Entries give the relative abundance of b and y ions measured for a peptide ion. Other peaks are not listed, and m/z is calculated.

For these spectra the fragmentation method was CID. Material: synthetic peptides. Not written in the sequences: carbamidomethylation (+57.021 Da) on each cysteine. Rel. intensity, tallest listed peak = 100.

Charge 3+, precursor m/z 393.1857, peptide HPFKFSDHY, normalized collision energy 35
118.063 1 = b2(2+)
160.074 1 = y2(2+)
182.081 16 = y1
191.597 1 = b3(2+)
235.119 19 = b2
255.645 1 = b4(2+)
261.103 1 = y4(2+)
319.140 5 = y2
329.179 9 = b5(2+)
334.637 18 = y5(2+)
372.695 1 = b6(2+)
382.187 5 = b3
398.685 2 = y6(2+)
430.208 21 = b7(2+)
434.167 4 = y3
472.219 5 = y7(2+)
498.738 28 = b8(2+)
510.282 2 = b4
520.745 100 = y8(2+)
521.199 86 = y4
657.351 1 = b5
668.267 10 = y5
744.383 1 = b6
796.362 4 = y6
859.410 3 = b7
943.431 1 = y7

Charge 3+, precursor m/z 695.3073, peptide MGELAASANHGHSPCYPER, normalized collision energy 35
201.111 1 = y3(2+)
304.162 1 = y2
318.112 12 = b3
362.658 1 = y5(2+)
401.214 3 = y3
411.184 4 = y6(2+)
431.196 6 = b4
454.700 2 = y7(2+)
502.233 6 = b5
523.230 1 = y8(2+)
551.740 5 = y9(2+)
564.278 2 = y4
573.270 3 = b6
588.764 7 = b12(2+)
620.270 5 = y10(2+)
660.302 3 = b7
677.291 14 = y11(2+)
680.807 2 = b14(2+)
724.308 1 = y5
731.339 1 = b8
756.326 46 = y13(2+)
760.822 1 = b15(2+)
791.844 100 = y14(2+)
821.361 17 = y6
842.354 2 = b16(2+)
845.382 1 = b9
883.905 42 = y16(2+)
890.880 1 = b17(2+)
908.393 12 = y7
948.426 11 = y17(2+)
955.401 4 = b18(2+)
982.441 2 = b10
1045.452 1 = y8
1102.474 2 = y9
1176.521 2 = b12
1239.532 1 = y10
1263.553 2 = b13

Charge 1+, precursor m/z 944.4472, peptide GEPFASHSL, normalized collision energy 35
356.193 10 = y3
431.193 1 = b4
443.225 10 = y4
502.230 1 = b5
514.262 7 = y5
589.262 3 = b6
661.330 1 = y6
726.321 37 = b7
758.383 100 = y7
813.353 47 = b8
887.426 1 = y8

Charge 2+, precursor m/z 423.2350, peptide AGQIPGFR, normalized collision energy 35
129.066 1 = b2
175.119 1 = y1
238.634 2 = y4(2+)
257.124 23 = b3
295.176 1 = y5(2+)
322.187 1 = y2
359.206 12 = y6(2+)
370.208 46 = b4
379.209 2 = y3
387.716 1 = y7(2+)
467.261 1 = b5
476.262 100 = y4
524.283 1 = b6
589.346 19 = y5
671.351 1 = b7
717.404 1 = y6
774.426 1 = y7

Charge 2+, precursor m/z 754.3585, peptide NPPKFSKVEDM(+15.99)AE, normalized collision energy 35
212.103 1 = b2
219.098 1 = y2
309.156 1 = b3
336.179 1 = b6(2+)
366.133 9 = y3
400.227 1 = b7(2+)
419.187 1 = y7(2+)
437.251 1 = b4
481.160 5 = y4
514.282 1 = b9(2+)
536.237 1 = y9(2+)
571.796 4 = b10(2+)
584.319 5 = b5
600.284 2 = y10(2+)
610.202 6 = y5
645.313 11 = b11(2+)
648.811 75 = y11(2+)
671.351 11 = b6
680.832 41 = b12(2+)
697.337 100 = y12(2+)
709.271 7 = y6
799.446 5 = b7
837.366 7 = y7
898.515 7 = b8
924.398 13 = y8
1027.557 11 = b9
1071.466 17 = y9
1142.584 16 = b10
1199.561 11 = y10
1296.614 22 = y11
1360.657 1 = b12

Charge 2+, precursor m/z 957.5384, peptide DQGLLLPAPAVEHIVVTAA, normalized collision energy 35
301.114 2 = b3
361.208 1 = y4
414.198 3 = b4
460.277 1 = y5
505.287 1 = y10(2+)
527.282 9 = b5
553.814 1 = y11(2+)
573.361 1 = y6
589.332 1 = y12(2+)
637.859 1 = y13(2+)
640.366 30 = b6
671.362 1 = b13(2+)
694.401 1 = y14(2+)
710.420 1 = y7
727.904 1 = b14(2+)
737.419 1 = b7
750.943 1 = y15(2+)
777.438 3 = b15(2+)
807.485 1 = y16(2+)
808.456 6 = b8
835.996 2 = y17(2+)
839.462 2 = y8
877.496 7 = b17(2+)
900.025 3 = y18(2+)
905.509 7 = b9
913.015 37 = b18(2+)
938.531 1 = y9
976.546 1 = b10
1009.568 1 = y10
1075.615 1 = b11
1106.620 12 = y11
1177.658 2 = y12
1204.657 1 = b12
1274.710 100 = y13
1341.716 1 = b13
1387.794 18 = y14
1454.800 1 = b14
1500.878 6 = y15
1553.869 5 = b15
1613.963 1 = y16
1652.937 3 = b16
1670.984 1 = y17
1753.985 1 = b17

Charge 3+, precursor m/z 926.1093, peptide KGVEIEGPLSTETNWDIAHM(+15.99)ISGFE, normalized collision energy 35
264.163 1 = b5(2+)
285.192 1 = b3
295.129 6 = y2
352.150 4 = y3
357.195 1 = b7(2+)
414.235 1 = b4
439.182 13 = y4
454.203 1 = y8(2+)
462.263 1 = b9(2+)
510.745 1 = y9(2+)
527.319 1 = b5
552.266 1 = y5
556.303 1 = b11(2+)
568.258 1 = y10(2+)
656.361 4 = b6
661.298 3 = y11(2+)
671.348 4 = b13(2+)
699.302 3 = y6
713.383 2 = b7
718.319 2 = y12(2+)
728.370 4 = b14(2+)
768.843 4 = y13(2+)
810.436 4 = b8
821.410 13 = b15(2+)
833.364 3 = y14(2+)
836.361 10 = y7
878.923 11 = b16(2+)
907.398 6 = y8
935.465 4 = b17(2+)
970.984 5 = b18(2+)
983.946 1 = y17(2+)
1010.552 2 = b10
1020.482 4 = y9
1032.473 1 = y18(2+)
1039.513 4 = b19(2+)
1060.983 3 = y19(2+)
1111.599 2 = b11
1113.031 4 = b20(2+)
1125.505 2 = y20(2+)
1135.509 5 = y10
1169.573 100 = b21(2+)
1182.047 5 = y21(2+)
1213.089 69 = b22(2+)
1240.642 2 = b12
1246.568 2 = y22(2+)
1315.134 23 = b24(2+)
1321.588 2 = y11
1324.613 2 = y24(2+)
1341.690 1 = b13
1435.631 1 = y12
1455.733 1 = b14
1536.679 1 = y13
1641.812 1 = b15
1665.721 1 = y14
1756.839 1 = b16
1869.923 1 = b17
1940.960 1 = b18

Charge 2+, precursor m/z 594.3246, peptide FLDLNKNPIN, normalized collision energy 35
246.145 1 = y2
261.160 8 = b2
293.171 1 = y5(2+)
343.198 20 = y3
350.193 1 = y6(2+)
366.208 1 = b6(2+)
376.187 14 = b3
406.735 1 = y7(2+)
423.229 7 = b7(2+)
457.241 13 = y4
471.756 73 = b8(2+)
489.271 9 = b4
520.790 5 = y9(2+)
528.298 100 = b9(2+)
585.336 40 = y5
603.314 5 = b5
699.378 24 = y6
731.409 10 = b6
812.462 9 = y7
845.452 49 = b7
927.489 31 = y8
942.504 4 = b8
1040.573 1 = y9
1055.588 33 = b9

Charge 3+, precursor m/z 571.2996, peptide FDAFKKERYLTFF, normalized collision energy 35
166.086 5 = y1
263.103 3 = b2
305.155 1 = b5(2+)
313.155 7 = y2
334.140 1 = b3
369.203 1 = b6(2+)
414.202 1 = y3
433.724 1 = b7(2+)
481.208 1 = b4
488.250 11 = y7(2+)
511.775 1 = b8(2+)
527.286 3 = y4
552.298 3 = y8(2+)
593.306 1 = b9(2+)
609.303 1 = b5
616.345 1 = y9(2+)
649.848 7 = b10(2+)
689.880 3 = y10(2+)
690.350 3 = y5
700.372 34 = b11(2+)
725.398 23 = y11(2+)
773.906 100 = b12(2+)
782.912 11 = y12(2+)
846.451 1 = y6
866.441 1 = b7
975.493 13 = y7
1022.542 1 = b8
1103.588 1 = y8

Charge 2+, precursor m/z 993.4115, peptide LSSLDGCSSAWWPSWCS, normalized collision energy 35
288.155 1 = b3
401.239 1 = b4
452.160 4 = y3
516.266 2 = b5
539.192 3 = y4
573.288 2 = b6
636.245 100 = y5
733.319 2 = b7
820.351 4 = b8
822.324 74 = y6
907.383 3 = b9
978.420 10 = b10
1008.403 10 = y7
1079.440 4 = y8
1164.499 51 = b11
1166.472 6 = y9
1253.504 5 = y10
1350.578 85 = b12
1413.535 1 = y11
1447.631 1 = b13
1470.557 3 = y12
1534.663 3 = b14
1585.583 1 = y13
1720.742 9 = b15
1872.732 1 = y16

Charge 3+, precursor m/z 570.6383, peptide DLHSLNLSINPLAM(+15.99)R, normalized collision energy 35
175.119 1 = y1
183.592 1 = b3(2+)
227.108 1 = b4(2+)
229.118 1 = b2
253.641 1 = y4(2+)
283.650 1 = b5(2+)
302.168 33 = y5(2+)
322.154 3 = y2
359.189 34 = y6(2+)
366.177 1 = b3
393.191 12 = y3
397.214 2 = b7(2+)
415.731 10 = y7(2+)
440.730 8 = b8(2+)
453.209 1 = b4
459.247 4 = y8(2+)
497.272 30 = b9(2+)
506.276 8 = y4
515.789 2 = y9(2+)
554.293 55 = b10(2+)
566.293 1 = b5
603.328 100 = y5
629.353 1 = y11(2+)
659.362 3 = b12(2+)
680.336 5 = b6
694.880 3 = b13(2+)
717.371 71 = y6
768.398 3 = b14(2+)
793.420 9 = b7
797.940 1 = y14(2+)
830.455 8 = y7
880.452 24 = b8
917.487 3 = y8
993.536 11 = b9
1030.571 1 = y9
1107.579 7 = b10
1204.632 1 = b11
1257.698 1 = y11

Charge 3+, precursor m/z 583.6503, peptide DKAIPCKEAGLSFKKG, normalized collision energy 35
204.134 6 = y2
240.152 3 = y4(2+)
244.129 10 = b2
263.155 1 = b5(2+)
315.166 7 = b3
332.229 2 = y3
340.211 5 = y6(2+)
343.171 4 = b6(2+)
404.240 5 = y8(2+)
407.218 4 = b7(2+)
428.250 20 = b4
471.739 11 = b8(2+)
479.298 8 = y4
507.258 9 = b9(2+)
525.303 12 = b5
532.809 16 = y10(2+)
566.330 93 = y5
592.311 3 = b11(2+)
612.824 4 = y11(2+)
661.350 100 = y12(2+)
679.414 4 = y6
685.334 9 = b6
709.361 8 = b13(2+)
717.892 32 = y13(2+)
736.435 9 = y7
753.411 66 = y14(2+)
773.408 13 = b14(2+)
807.472 8 = y8
813.429 3 = b7
817.458 3 = y15(2+)
837.456 3 = b15(2+)
936.515 6 = y9
942.471 1 = b8
1013.508 1 = b9
1064.610 1 = y10
1070.530 1 = b10
1183.614 1 = b11
1224.641 1 = y11
1270.646 1 = b12
1321.693 1 = y12

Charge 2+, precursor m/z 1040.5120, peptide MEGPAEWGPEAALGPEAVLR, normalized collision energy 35
318.112 1 = b3
387.271 4 = y3
415.165 2 = b4
458.309 5 = y4
486.202 3 = b5
563.317 1 = y11(2+)
587.351 2 = y5
615.244 10 = b6
640.354 2 = y13(2+)
684.404 26 = y6
733.394 5 = y14(2+)
741.425 72 = y7
797.915 3 = y15(2+)
801.324 27 = b7
833.433 6 = y16(2+)
854.509 34 = y8
858.345 21 = b8
881.960 29 = y17(2+)
910.471 92 = y18(2+)
925.547 29 = y9
955.398 9 = b9
974.992 7 = y19(2+)
996.584 23 = y10
1084.440 6 = b10
1125.626 2 = y11
1155.478 12 = b11
1222.679 50 = y12
1226.515 16 = b12
1279.700 100 = y13
1339.599 27 = b13
1396.620 11 = b14
1465.780 49 = y14
1493.673 3 = b15
1594.822 8 = y15
1622.716 2 = b16
1665.859 1 = y16
1693.753 1 = b17
1762.912 1 = y17
1792.821 3 = b18
1819.934 1 = y18
1905.905 5 = b19

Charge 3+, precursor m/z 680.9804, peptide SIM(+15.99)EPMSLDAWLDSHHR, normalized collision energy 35
201.123 2 = b2
225.122 1 = y3(2+)
312.178 1 = y2
326.152 1 = y5(2+)
348.159 1 = b3
449.237 1 = y3
477.201 1 = b4
511.252 1 = y8(2+)
536.269 1 = y4
568.765 4 = y9(2+)
574.254 1 = b5
625.307 1 = y10(2+)
668.823 3 = y11(2+)
705.295 1 = b6
734.344 1 = y12(2+)
764.380 1 = y6
782.870 21 = y13(2+)
792.327 13 = b7
847.391 13 = y14(2+)
865.382 1 = b15(2+)
905.411 1 = b8
920.909 100 = y15(2+)
933.911 1 = b16(2+)
950.459 1 = y7
977.451 1 = y16(2+)
1020.438 1 = b9
1021.496 1 = y8
1091.475 1 = b10
1136.523 1 = y9
1249.607 1 = y10
1277.554 1 = b11
1336.639 1 = y11
1390.638 1 = b12
1505.665 1 = b13
1564.733 1 = y13